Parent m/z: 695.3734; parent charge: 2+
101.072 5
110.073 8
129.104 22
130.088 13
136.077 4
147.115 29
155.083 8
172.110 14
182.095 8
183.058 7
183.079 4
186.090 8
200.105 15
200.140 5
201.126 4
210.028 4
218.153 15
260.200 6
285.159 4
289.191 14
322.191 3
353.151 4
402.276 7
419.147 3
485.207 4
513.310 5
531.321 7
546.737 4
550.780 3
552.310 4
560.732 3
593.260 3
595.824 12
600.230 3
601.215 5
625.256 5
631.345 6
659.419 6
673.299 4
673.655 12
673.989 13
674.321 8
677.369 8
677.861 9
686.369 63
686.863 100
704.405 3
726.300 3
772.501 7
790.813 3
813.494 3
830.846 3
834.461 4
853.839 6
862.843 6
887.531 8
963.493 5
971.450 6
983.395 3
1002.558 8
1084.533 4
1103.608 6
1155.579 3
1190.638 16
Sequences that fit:
- QASTDDLKEIAAK | 99%
Modified residues: none
Calculated mass: 1388.7147 Da
Mass error: +12.6 ppm
Bond coverage: 12 of 12
Residues whose order the peaks leave open: none
Annotated peaks:
y1 147.12
y2 218.15
y3 289.19
y4 402.28
y5 531.32
y6 659.42
y7 772.50
y8 887.53
y9 1002.56
y10 1103.61
y10^2 552.31
y11 1190.64
y11^2 595.82
y12^2 631.35
b2 200.11
y1-18 129.10
y1-17 130.09
y2-18 200.14
y2-17 201.13
y5-18 513.31
b2-18 182.10
b2-17 183.08
b5-18 485.21
b6-18 600.23
b6-17 601.22
b9-17 971.45
b10-17 1084.53
a1 101.07
a2 172.11
p-18^2 686.37
p-17^2 686.86
internal STDD 419.15

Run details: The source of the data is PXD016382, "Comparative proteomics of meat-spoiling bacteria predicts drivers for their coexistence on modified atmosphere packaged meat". Sample details: material: bacterial cells; medium: meat simulation medium; time: exponential growth phase. The digest was prepared with trypsin. Acquisition details: instrument Q Exactive HF-X, fragmentation HCD.